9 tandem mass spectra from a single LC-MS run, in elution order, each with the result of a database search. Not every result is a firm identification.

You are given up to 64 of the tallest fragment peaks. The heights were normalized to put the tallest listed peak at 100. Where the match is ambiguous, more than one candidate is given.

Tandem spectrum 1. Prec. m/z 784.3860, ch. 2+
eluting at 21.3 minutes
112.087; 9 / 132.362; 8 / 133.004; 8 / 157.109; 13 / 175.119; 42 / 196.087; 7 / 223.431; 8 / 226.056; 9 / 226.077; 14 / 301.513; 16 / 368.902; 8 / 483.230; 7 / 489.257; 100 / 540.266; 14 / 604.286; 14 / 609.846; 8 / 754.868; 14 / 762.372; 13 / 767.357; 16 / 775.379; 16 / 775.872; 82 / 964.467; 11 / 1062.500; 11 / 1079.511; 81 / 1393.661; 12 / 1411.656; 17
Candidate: RAASYTK(cam)EDWQR - outside chance; else RAASYTKE(cam)DWQR - outside chance
These differ only in where the modification sits.
Fragment assignments (top candidate):
  112.087 R-NH3 immonium
  157.109 y1-H2O
  175.119 y1
  489.257 y3
  540.266 b9++
  604.286 y4
  775.379 prec-H2O++
  775.872 prec-NH3++
  964.467 b8
  1062.500 b9-NH3
  1079.511 b9
  1393.661 b11
  1411.656 y11

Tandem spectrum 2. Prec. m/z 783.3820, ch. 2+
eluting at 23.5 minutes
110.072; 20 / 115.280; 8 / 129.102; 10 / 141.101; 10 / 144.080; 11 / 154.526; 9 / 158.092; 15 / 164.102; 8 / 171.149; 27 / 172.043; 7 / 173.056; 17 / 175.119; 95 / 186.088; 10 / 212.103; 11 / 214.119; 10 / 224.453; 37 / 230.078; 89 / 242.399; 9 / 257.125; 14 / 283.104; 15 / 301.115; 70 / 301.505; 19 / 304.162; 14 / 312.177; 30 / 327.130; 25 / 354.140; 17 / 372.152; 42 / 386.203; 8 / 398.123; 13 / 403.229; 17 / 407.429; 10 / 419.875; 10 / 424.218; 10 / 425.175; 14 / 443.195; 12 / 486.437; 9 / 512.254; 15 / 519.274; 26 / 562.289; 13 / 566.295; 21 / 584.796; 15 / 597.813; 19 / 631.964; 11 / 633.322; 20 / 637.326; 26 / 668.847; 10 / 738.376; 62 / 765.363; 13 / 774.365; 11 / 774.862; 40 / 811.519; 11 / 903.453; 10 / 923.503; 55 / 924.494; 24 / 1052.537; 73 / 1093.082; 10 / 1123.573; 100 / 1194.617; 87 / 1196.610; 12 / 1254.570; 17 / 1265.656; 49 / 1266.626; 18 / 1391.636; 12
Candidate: DGGAAAAEK(cam)TAYVER - favoured
Fragment assignments:
  158.092 y1-NH3
  173.056 b2
  175.119 y1
  186.088 internal GGA
  214.119 internal AAA
  230.078 b3
  257.125 internal GGAA
  283.104 b4-H2O
  301.115 b4
  304.162 y2
  354.140 b5-H2O
  372.152 b5
  386.203 y3-NH3
  403.229 y3
  425.175 b6-H2O
  443.195 b6
  562.289 y9++
  566.295 y4
  597.813 y10++
  633.322 y11++
  637.326 y5
  668.847 y12++
  738.376 y6
  774.365 prec-H2O++
  774.862 prec-NH3++
  923.503 y7
  1052.537 y8
  1123.573 y9
  1194.617 y10
  1265.656 y11
  1391.636 b14

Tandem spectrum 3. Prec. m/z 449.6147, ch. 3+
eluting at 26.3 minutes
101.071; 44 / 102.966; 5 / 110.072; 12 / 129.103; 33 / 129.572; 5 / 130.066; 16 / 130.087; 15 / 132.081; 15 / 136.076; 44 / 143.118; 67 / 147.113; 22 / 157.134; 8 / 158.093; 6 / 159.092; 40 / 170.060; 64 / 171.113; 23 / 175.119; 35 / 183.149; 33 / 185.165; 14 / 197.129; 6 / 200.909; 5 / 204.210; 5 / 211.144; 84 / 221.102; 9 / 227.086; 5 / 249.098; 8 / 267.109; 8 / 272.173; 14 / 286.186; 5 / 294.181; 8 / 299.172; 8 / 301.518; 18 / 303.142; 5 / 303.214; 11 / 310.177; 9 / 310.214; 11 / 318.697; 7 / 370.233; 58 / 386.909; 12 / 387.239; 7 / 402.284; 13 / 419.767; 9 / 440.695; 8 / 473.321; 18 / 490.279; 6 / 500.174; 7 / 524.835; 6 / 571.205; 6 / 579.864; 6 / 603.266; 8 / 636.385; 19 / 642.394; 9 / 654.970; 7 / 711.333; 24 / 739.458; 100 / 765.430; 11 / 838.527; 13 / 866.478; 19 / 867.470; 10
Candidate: GLQPLVPGK(cam)KPR - outside chance; else GLQPLVPGKK(cam)PR - outside chance
These differ only in where the modification sits.
Fragment assignments (top candidate):
  101.071 Q immonium
  143.118 a2
  158.093 y1-NH3
  171.113 b2
  175.119 y1
  272.173 y2
  299.172 b3
  310.214 internal PLV
  370.233 y6++
  419.767 y7++
  524.835 y9++
  739.458 y6
  838.527 y7

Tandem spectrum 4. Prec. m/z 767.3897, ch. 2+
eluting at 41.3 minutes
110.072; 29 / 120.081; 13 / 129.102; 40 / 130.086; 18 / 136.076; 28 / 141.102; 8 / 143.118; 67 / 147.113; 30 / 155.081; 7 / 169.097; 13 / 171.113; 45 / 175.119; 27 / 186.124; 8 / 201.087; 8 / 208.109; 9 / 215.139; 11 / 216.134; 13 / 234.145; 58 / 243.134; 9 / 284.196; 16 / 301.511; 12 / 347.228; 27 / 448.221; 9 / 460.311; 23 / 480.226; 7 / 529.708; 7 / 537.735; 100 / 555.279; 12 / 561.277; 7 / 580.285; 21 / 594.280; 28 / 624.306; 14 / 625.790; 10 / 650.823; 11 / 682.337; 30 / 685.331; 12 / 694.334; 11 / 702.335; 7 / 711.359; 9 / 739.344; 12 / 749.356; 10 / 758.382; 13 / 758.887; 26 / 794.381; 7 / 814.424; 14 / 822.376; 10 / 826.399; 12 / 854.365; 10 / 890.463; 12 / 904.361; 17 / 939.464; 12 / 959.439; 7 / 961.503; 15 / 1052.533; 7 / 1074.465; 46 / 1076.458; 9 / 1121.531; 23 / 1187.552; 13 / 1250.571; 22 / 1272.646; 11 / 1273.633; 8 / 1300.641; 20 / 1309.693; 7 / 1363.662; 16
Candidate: no confident match

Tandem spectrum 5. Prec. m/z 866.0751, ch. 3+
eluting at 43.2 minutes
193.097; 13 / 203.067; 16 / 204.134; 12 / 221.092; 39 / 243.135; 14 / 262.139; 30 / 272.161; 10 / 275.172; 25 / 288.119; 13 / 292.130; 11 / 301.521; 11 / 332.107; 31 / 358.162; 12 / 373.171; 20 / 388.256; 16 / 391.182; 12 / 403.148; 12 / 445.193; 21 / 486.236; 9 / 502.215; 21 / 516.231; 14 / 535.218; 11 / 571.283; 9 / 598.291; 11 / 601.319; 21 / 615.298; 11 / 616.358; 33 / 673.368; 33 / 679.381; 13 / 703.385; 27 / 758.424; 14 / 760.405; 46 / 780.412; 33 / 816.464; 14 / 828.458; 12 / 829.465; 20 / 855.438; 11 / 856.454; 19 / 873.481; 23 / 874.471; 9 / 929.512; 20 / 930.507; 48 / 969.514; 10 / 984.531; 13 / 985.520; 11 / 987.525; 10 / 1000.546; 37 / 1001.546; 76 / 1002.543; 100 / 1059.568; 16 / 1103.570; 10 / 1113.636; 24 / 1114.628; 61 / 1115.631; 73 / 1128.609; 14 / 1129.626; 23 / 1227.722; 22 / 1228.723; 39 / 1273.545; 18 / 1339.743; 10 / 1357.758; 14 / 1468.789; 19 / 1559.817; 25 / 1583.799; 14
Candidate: unidentified

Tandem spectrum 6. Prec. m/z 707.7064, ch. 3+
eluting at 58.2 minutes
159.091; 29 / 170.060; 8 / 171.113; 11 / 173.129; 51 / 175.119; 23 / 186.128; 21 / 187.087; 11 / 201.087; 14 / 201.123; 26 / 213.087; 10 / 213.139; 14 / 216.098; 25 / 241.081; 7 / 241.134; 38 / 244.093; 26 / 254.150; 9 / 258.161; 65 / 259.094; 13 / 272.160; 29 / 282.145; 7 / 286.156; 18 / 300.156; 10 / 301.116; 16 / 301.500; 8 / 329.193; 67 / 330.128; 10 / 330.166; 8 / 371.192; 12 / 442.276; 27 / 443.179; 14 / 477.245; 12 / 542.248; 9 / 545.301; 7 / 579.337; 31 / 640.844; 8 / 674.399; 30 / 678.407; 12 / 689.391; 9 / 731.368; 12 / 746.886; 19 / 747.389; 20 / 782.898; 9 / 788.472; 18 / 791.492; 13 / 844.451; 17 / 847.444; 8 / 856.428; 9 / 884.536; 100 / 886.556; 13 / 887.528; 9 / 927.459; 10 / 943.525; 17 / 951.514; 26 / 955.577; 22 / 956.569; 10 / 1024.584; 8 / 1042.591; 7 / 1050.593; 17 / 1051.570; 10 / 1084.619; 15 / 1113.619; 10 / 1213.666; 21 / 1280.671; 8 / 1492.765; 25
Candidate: WVTGLAPDTEVC(cam)LVHLPGR selected as M+1 - secure
Chemical formula: C95H150N26O27S
Fragment assignments:
  159.091 W immonium
  175.119 y1
  254.150 internal TGL-H2O
  258.161 a2
  272.160 internal TGL
  286.156 b2
  329.193 y3
  330.166 internal TEV
  442.276 y4
  443.179 internal PDTE
  542.248 internal PDTEV
  579.337 y5
  640.844 y11++
  678.407 y6
  746.886 y13++
  747.389 y13++ isotope
  791.492 y7
  951.514 y8
  1050.593 y9
  1280.671 y11
  1492.765 y13

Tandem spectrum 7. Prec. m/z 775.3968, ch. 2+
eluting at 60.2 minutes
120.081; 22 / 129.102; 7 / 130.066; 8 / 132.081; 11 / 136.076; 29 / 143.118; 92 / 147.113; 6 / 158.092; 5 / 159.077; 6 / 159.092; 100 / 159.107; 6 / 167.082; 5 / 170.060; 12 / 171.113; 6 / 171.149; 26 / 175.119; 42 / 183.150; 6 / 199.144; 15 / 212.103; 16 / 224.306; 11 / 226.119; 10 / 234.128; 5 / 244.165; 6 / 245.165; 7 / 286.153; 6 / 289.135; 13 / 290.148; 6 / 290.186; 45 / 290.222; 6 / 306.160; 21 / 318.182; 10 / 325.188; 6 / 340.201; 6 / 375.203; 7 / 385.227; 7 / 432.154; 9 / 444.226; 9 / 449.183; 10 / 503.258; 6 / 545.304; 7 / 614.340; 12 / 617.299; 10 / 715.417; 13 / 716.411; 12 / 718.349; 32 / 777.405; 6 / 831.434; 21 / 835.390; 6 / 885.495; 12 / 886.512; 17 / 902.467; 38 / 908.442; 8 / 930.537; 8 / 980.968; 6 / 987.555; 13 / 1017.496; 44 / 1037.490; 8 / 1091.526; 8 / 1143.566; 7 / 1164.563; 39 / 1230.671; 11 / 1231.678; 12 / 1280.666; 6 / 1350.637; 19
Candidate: VVWFDALTNNVDR selected as M+1 - secure
Chemical formula: C70H105N19O21
Fragment assignments:
  120.081 F immonium
  158.092 y1-NH3
  159.092 W immonium
  171.149 a2
  175.119 y1
  199.144 b2
  286.153 internal VW
  290.148 y2
  385.227 b3
  449.183 internal WFD
  503.258 y4
  617.299 y5
  718.349 b6
  831.434 b7
  902.467 y8
  1017.496 y9
  1164.563 y10
  1350.637 y11

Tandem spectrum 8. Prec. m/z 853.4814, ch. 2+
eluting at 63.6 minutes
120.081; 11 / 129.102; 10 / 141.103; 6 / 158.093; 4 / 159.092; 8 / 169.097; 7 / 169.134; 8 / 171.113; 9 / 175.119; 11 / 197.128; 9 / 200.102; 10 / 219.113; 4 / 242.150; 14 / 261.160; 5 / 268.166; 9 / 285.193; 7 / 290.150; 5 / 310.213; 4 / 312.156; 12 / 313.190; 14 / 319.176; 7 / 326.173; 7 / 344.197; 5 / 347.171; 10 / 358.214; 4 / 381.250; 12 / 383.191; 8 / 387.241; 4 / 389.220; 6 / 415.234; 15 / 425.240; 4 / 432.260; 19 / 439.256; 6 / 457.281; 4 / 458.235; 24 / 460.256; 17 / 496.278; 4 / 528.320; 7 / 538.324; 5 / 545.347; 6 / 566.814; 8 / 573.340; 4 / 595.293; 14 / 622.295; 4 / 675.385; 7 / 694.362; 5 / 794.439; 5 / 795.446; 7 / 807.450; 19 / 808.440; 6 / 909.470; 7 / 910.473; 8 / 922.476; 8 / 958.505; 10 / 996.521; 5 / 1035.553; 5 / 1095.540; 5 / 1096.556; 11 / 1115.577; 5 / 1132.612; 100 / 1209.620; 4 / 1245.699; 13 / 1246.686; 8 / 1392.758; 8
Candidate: LGAAFLPLDLVHPADR selected as M+1 - secure
Chemical formula: C79H125N21O21
Fragment assignments:
  120.081 F immonium
  141.103 internal PA-CO
  158.093 y1-NH3
  169.097 internal PA
  171.113 b2
  175.119 y1
  200.102 internal GAA
  219.113 internal AF
  242.150 b3
  261.160 internal FL
  285.193 a4
  290.150 y2
  313.190 b4
  326.173 internal PLD
  347.171 internal GAAF
  358.214 internal FLP
  432.260 a5
  439.256 internal LPLD
  458.235 y4
  460.256 b5
  538.324 internal PLDLV
  545.347 a6
  566.814 y10++
  573.340 b6
  595.293 y5
  675.385 internal PLDLVH
  694.362 y6
  807.450 y7
  922.476 y8
  1035.553 y9
  1115.577 y10-NH3
  1132.612 y10
  1245.699 y11
  1392.758 y12

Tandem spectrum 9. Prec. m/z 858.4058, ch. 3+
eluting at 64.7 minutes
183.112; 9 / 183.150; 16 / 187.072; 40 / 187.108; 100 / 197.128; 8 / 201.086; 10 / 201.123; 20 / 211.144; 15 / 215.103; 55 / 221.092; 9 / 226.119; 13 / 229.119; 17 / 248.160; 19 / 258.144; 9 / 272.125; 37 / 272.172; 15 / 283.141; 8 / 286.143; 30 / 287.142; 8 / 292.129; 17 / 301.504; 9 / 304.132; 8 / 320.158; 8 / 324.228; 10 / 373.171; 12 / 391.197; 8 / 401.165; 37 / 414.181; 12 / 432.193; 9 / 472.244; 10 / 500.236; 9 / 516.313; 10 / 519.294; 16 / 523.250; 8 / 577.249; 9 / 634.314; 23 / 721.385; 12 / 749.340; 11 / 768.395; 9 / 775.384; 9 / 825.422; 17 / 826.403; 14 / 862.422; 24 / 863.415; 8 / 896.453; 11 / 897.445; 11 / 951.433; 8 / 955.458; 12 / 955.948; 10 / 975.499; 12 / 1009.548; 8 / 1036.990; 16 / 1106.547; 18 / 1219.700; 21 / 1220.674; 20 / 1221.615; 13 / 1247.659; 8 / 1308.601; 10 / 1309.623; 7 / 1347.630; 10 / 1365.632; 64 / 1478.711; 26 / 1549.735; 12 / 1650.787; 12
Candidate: DVGEVYGAMTAIGSDMILDDRDTK selected as M+1 - secure
Chemical formula: C107H174N28O41S2
Fragment assignments:
  187.072 internal GE
  187.108 a2
  201.123 internal EV-CO
  215.103 b2
  221.092 internal YG
  229.119 internal EV
  248.160 y2
  258.144 internal IGS
  272.125 b3
  292.129 internal YGA
  304.132 internal AMT
  320.158 internal VYG
  373.171 a4
  391.197 internal VYGA
  401.165 b4
  500.236 b5
  519.294 y4
  634.314 y5
  749.340 y6
  775.384 y14++
  862.422 y7
  955.458 y18++
  975.499 y8
  1036.990 y19++
  1106.547 y9
  1308.601 y11
  1347.630 y12-H2O
  1365.632 y12
  1478.711 y13
  1549.735 y14
  1650.787 y15

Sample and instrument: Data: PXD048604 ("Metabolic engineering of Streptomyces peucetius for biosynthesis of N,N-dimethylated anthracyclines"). The biological source of the sample is Streptomyces peucetius subsp. caesius. The digest was prepared with trypsin. Fragment spectra were generated by HCD and measured on Q Exactive HF.